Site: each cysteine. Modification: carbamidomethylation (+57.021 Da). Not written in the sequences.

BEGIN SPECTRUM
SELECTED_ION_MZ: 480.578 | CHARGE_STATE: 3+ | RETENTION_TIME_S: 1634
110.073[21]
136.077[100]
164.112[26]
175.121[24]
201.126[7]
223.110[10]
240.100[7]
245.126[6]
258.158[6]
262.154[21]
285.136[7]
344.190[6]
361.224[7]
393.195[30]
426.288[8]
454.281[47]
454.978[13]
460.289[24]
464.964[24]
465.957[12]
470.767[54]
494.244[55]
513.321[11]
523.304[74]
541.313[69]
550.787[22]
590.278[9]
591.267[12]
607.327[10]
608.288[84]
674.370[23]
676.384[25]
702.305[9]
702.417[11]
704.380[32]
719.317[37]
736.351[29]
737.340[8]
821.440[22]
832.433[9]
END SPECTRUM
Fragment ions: 136.077: imm(Y), 175.121: y1, 245.126: y2-NH3, 258.158: b2, 262.154: y2, 393.195: y3, 426.288: a4, 454.281: b4, 494.244: y4, 513.321: a5, 523.304: b5-H2O, 541.313: b5, 590.278: y5-H2O, 591.267: y5-NH3, 608.288: y5, 676.384: a6, 704.380: b6, 719.317: y6-NH3, 736.351: y6, 832.433: b7
Best match: RTPVSYQNTMSR [99%]
PTMs: none
Elemental formula: C59H98N20O20S
Intensity explained: 68%
Bonds covered: 9 of 11
From protein: Nuclear receptor corepressor 1 (NCOR1, O75376)
Protein positions: 1483-1494
Protein's organism: Homo sapiens
Measured neutral mass: 1438.712 Da
Residues the ladder does not order: R1-T2, P3-V4

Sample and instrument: Sample source (organism): Homo sapiens. Proteins were proteolysed with trypsin. Which fragmentation method? HCD.